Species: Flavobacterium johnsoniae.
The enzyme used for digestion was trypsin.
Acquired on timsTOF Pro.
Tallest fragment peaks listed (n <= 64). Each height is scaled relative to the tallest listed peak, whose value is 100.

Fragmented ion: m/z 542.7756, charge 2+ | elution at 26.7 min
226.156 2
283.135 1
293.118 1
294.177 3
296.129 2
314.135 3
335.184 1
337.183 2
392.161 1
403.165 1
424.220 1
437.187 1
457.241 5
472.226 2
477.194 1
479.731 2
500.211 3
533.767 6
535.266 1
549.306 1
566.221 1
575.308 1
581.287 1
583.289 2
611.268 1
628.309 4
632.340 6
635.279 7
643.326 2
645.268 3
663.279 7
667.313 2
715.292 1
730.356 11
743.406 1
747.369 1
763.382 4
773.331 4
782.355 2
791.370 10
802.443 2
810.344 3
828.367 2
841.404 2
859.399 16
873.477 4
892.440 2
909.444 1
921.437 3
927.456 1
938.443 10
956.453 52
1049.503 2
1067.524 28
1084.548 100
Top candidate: KPESWYFK
Certainty: 99%
Elemental formula: C54H73N11O13
Theoretical neutral mass: 1083.5389 Da
Error: -2.1 ppm
Share of listed intensity explained: 72%
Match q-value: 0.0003
Observed mass: 1083.537 Da
Matched peaks: 294.177 y2, 457.241 y3, 643.326 y4, 730.356 y5, 859.399 y6, 956.453 y7, 226.156 b2, 628.309 b5, 791.370 b6, 938.443 b7, 337.183 b3-H2O, 424.220 b4-H2O, 763.382 a6, 533.767 parent-H2O++, 1084.548 parent, 314.135 PES internal, 500.211 PESW internal, 566.221 ESWY internal, 663.279 PESWY internal, 810.344 PESWYF internal